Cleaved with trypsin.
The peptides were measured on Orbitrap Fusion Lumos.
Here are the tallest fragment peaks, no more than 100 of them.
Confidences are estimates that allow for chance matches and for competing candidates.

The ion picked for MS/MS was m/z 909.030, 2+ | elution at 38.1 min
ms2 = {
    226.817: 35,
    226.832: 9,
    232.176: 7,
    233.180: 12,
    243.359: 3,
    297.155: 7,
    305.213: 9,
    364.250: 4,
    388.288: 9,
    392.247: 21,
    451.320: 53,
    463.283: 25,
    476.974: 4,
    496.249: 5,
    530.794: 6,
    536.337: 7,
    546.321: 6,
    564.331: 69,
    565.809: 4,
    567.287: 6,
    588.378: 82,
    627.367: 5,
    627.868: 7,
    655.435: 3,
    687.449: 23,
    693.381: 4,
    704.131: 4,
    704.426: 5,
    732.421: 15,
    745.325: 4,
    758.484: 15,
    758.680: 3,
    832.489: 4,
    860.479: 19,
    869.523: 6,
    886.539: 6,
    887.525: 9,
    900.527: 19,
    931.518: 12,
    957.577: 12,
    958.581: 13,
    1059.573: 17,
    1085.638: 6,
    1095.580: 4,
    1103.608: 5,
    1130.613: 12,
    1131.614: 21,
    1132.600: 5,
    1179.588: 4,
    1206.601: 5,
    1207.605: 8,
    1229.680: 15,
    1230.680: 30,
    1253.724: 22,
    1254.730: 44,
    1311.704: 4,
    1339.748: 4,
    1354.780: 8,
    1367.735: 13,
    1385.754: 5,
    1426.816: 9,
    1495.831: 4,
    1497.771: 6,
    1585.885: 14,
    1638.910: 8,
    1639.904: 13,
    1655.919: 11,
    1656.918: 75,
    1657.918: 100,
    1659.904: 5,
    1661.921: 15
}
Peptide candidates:
* (+304.21)-SATPAQAQAVHK(+304.21) (near certain, 99%)
Mods: a TMTpro tag on the N-terminus and a TMTpro tag on K12; Chemical formula: C67[13C]14H135N19[15N]4O23; Calculated mass: 1816.0452 Da; Bonds covered: 10 of 11; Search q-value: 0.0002; Stretches of unproven order: P4-A5
Assignments: 451.32 (y(1) +K(+304.21)); 588.38 (y(2) +H); 687.45 (y(3) +V); 758.48 (y(4) +A); 886.54 (y(5) +Q); 957.58 (y(6) +A); 1085.64 (y(7) +Q); 1253.72 (y(9) +PA); 627.37 (y(9) 2+); 1354.78 (y(10) +T); 392.25 (b(1) +(+304.21)-S); 463.28 (b(2) +A); 564.33 (b(3) +T); 732.42 (b(5) +PA); 860.48 (b(6) +Q); 931.52 (b(7) +A); 1059.57 (b(8) +Q); 1130.61 (b(9) +A); 1229.68 (b(10) +V); 869.52 (y(5)-NH3); 546.32 (b(3)-H2O); 364.25 (a(1)); 536.34 (a(3)); 704.43 (a(5)); 832.49 (a(6)); 297.16 (internal-PAQ); 496.25 (internal-PAQAQ); 567.29 (internal-PAQAQA); 305.21 (cleaved tag); 627.87 (y(9) 2+ iso1); 958.58 (y(6) iso1)